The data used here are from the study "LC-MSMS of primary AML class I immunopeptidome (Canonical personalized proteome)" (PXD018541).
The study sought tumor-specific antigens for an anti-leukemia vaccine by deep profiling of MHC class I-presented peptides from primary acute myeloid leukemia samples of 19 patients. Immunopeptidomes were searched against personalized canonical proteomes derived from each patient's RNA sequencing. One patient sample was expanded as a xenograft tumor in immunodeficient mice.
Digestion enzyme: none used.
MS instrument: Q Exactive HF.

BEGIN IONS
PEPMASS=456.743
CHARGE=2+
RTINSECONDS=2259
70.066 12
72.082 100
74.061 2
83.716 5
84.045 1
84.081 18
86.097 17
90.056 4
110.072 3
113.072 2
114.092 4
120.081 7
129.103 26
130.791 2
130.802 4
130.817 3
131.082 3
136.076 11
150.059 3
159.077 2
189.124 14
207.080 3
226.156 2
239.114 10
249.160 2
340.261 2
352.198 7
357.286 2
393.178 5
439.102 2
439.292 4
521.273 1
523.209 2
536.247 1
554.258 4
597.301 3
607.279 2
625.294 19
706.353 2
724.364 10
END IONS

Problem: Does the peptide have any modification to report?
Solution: None to report.

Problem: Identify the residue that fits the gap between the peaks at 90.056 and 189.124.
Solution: The peaks are 99.068 apart, matching valine (V) with residue mass 99.068.

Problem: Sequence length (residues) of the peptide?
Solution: Residue count: 9.

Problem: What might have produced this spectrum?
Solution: THISDAVVA
Est. probability: 0.99

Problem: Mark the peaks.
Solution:
imm(V) 72.08
b6 625.29
imm(L/I) 86.10
y2 189.12
b2 239.11
b7 724.36
b3 352.20
b5 554.26
y1 90.06
imm(H) 110.07
a6 597.30
a1 74.06
b7-H2O 706.35
b6-H2O 607.28
b5-H2O 536.25

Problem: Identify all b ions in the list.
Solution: b2, b3, b5, b6 and b7.

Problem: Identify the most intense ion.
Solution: m/z 72.082 corresponds to imm(V), i.e. the immonium ion of valine.